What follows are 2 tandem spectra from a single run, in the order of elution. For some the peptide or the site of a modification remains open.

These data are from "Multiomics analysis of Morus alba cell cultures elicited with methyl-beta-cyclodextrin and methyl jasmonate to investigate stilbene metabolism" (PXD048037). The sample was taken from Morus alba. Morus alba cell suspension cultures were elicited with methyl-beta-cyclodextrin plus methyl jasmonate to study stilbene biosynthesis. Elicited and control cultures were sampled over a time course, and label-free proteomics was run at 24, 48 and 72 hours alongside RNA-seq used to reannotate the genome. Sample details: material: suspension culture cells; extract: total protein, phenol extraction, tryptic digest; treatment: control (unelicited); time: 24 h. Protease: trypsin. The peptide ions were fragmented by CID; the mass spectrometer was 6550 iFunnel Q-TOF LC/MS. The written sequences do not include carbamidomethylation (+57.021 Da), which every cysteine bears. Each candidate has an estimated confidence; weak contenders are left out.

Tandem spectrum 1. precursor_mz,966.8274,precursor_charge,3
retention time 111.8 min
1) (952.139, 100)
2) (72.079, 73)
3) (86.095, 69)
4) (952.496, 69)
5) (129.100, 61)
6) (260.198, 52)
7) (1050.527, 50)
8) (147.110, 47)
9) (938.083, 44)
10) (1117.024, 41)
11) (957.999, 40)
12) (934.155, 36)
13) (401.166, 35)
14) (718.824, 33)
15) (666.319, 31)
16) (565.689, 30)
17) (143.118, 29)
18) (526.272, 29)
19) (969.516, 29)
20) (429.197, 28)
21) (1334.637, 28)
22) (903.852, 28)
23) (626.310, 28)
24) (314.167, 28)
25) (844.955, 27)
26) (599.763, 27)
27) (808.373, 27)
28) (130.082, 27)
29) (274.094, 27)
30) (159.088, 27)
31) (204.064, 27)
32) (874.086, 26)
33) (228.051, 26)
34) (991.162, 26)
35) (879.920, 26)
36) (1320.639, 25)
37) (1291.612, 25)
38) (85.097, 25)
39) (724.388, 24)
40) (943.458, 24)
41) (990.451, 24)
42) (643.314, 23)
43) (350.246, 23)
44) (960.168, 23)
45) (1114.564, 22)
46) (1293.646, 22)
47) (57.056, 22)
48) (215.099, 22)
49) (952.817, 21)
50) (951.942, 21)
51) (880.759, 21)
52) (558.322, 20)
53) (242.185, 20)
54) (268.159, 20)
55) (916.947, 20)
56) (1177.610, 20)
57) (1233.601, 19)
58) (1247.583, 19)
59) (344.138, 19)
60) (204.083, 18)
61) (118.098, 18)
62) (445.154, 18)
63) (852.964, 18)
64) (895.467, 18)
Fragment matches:
  147.110 y1 +K
  260.198 y2 +L
  916.947 y15^2
  1050.527 y18^2 +PVA
  1114.564 y19^2 +K
  215.099 b2 +VD
  314.167 b3 +V
  429.197 b4 +D
  951.942 b17^2
  129.100 y1-H2O
  242.185 y2-H2O
  943.458 b17-NH3^2
  72.079 imm(V)
  86.095 imm(L/I)
  159.088 imm(W)
Best hit: VDVDELKPVAAEWEVEAMPTFLFLK plus a sodium ion in place of a proton (+21.982 Da), site not determined (0.40)
Measured neutral mass: 2897.460 Da

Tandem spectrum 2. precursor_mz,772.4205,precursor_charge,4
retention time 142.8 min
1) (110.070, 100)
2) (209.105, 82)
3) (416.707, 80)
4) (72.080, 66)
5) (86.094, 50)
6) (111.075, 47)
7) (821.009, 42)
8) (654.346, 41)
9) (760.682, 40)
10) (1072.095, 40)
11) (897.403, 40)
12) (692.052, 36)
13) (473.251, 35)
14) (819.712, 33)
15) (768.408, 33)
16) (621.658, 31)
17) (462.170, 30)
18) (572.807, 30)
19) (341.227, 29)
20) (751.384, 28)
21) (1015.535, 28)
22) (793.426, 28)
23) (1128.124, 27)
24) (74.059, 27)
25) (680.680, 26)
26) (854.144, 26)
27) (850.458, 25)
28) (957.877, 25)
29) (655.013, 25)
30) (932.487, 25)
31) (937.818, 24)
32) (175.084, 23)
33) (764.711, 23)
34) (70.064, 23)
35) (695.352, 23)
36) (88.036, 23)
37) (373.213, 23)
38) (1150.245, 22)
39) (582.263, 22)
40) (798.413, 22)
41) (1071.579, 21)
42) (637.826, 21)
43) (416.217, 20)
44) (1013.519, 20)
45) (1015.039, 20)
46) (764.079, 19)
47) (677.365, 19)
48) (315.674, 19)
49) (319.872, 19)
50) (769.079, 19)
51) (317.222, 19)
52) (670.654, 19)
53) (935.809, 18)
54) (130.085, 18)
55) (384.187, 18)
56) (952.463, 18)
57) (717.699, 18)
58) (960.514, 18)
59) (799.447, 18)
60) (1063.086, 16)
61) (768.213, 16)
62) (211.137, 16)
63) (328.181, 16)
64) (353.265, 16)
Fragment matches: nothing assigned
Best hit: none found
Measured neutral mass: 3085.653 Da